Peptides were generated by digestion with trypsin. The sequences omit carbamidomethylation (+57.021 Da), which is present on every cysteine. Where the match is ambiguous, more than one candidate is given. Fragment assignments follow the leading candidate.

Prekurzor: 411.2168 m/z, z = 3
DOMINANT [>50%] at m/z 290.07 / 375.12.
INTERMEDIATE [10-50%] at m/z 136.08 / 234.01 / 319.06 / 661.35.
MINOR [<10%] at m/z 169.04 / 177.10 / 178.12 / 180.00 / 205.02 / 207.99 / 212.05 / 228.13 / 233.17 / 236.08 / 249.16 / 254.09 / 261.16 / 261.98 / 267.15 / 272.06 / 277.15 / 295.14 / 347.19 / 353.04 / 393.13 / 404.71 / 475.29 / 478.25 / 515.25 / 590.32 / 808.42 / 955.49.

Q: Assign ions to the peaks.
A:
y3	347.19
y4	475.29
y5	590.32
y6	661.35
y7	808.42
y7++	404.71
y8	955.49
y8++	478.25
b2	277.15
a2	249.16
Imm-Y	136.08

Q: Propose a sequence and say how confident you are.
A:
1. YLFFADKAEK - very strong, 99%

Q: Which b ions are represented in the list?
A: b2.

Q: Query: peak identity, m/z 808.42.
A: m/z 808.42 corresponds to y7, i.e. the last 7 residues (FADKAEK), charge 1+.